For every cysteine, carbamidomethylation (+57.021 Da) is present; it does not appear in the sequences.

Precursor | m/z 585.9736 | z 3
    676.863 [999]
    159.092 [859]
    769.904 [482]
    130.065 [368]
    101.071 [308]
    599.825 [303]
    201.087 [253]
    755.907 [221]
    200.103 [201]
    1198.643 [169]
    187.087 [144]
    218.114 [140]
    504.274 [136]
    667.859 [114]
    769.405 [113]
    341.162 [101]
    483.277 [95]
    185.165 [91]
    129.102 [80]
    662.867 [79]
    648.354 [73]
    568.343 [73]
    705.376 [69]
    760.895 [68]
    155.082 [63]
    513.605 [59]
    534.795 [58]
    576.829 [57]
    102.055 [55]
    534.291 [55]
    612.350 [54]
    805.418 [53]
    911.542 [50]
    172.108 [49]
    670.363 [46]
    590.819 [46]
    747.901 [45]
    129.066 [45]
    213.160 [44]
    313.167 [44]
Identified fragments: 218.114 [y2 +QA], 213.160 [b2 +LV], 1198.643 [b11], 599.825 [b11(2+)], 648.354 [b12(2+) +P], 676.863 [b13(2+) +G], 769.904 [b14(2+) +W], 200.103 [y2-H2O], 201.087 [y2-NH3], 590.819 [b11-H2O(2+)], 667.859 [b13-H2O(2+)], 760.895 [b14-H2O(2+)], 185.165 [a2], 155.082 [internal PG], 341.162 [internal PGW], 101.071 [imm(Q)], 102.055 [imm(E)], 159.092 [imm(W)]
Peptide matches:
1. LVDREKGLSAEPGWQA 90%
Precursor mass error: +2.2 ppm
Intensity explained: 69%
Bond coverage: 5 of 15
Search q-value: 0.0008
From protein: Chromogranin-A (CHGA, P10645)
Protein positions: 210-225
Precursor neutral mass: 1754.899 Da

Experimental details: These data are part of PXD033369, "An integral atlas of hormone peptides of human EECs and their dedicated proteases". The sample was prepared from Homo sapiens. Recorded for this sample: genotype: wild type. A protease was not used on the sample before the peptides were measured. Instrument = Orbitrap Exploris 480.